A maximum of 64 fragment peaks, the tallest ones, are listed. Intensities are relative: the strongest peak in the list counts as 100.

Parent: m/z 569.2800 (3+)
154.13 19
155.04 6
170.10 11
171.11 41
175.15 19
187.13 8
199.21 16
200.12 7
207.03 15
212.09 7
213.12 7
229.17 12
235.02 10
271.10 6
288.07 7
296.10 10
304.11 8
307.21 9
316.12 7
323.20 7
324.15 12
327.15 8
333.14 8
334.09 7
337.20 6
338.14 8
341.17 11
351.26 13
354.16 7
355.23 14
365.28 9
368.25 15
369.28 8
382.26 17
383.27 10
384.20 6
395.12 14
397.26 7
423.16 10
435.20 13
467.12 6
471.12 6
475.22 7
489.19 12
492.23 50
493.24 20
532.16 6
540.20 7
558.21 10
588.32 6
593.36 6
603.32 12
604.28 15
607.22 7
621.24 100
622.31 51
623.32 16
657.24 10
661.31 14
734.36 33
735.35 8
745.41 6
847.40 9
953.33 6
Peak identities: y1 at 175.15; y2 at 288.07; y3 at 435.20; y4 at 492.23; y5 at 621.24; y6 at 734.36; y7 at 847.40; b2 at 235.02; b3 at 395.12; b4 at 558.21; b5 at 657.24; y2-NH3 at 271.10; y4-NH3 at 475.22; y5-H2O at 603.32; y5-NH3 at 604.28; b4-H2O at 540.20; a2 at 207.03; y4 M+1 at 493.24; y5 M+1 at 622.31; y6 M+1 at 735.35
Likeliest peptide: SFC[Carbamidomethyl]YVSDLIEGFIR, 99%
Modified residues: carbamidomethylation on C3 | Molecular formula: C78H116N18O23S | Share of listed intensity explained: 48% | Protein match: UDP-glucuronate decarboxylase (Tery_2478, Q111Y7) | Location: 976-989 | Protein's organism: Trichodesmium erythraeum | Residues whose order the peaks leave open: S1-F2, S6-D7

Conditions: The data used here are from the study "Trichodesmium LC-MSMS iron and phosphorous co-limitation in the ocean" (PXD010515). The sample was taken from Trichodesmium erythraeum IMS101. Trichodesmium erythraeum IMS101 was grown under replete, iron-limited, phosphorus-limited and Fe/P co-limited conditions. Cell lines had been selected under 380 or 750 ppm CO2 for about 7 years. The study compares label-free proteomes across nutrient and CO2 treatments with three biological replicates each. Enzyme: trypsin. Note that the instrument was Orbitrap Fusion. Fragments were measured at unit resolution, so match them within 0.5 m/z.